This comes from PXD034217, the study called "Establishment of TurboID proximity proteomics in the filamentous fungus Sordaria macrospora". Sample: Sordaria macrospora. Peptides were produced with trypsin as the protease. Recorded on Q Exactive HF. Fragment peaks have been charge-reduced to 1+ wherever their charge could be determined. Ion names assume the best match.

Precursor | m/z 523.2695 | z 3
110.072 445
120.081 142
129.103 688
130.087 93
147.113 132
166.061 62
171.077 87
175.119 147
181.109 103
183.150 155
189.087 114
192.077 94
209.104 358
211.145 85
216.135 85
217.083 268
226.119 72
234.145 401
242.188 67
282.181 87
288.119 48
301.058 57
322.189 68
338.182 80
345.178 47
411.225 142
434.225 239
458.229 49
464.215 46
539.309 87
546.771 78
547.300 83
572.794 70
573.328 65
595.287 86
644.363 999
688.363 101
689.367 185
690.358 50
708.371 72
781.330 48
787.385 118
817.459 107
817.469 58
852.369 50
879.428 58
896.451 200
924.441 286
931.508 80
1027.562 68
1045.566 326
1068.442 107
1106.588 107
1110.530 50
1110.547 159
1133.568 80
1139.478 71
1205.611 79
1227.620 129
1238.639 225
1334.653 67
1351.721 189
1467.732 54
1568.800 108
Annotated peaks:
y1 147.113
y2 234.145
y4 434.225
y6 644.363
y10 1110.547
y11 1238.639
y12 1351.721
b2 217.083
b7 787.385
b8 924.441
b11 1205.611
b12 1334.653
y1-H2O 129.103
y1-NH3 130.087
y2-H2O 216.135
y3-H2O 345.178
y4-NH3(2+) 209.104
y10-H2O(2+) 546.771
a2 189.087
a8 896.451
internal PI-CO 183.150
internal PI 211.145
internal LK 242.188
internal PIA 282.181
internal AES 288.119
internal PIAE 411.225
internal KEEA 458.229
Imm-H 110.072
Candidate: TDLKEEAHPIAESK [0.99]
Modifications: none
Formula: C67H110N18O25
Explained intensity: 64%
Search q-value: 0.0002
Protein: AMP-activated protein kinase glycogen-binding domain-containing protein (SMACR_07073, A0A8S8ZLW7)
Residues whose order the peaks leave open: T1-D2, E5-A7, P9-I10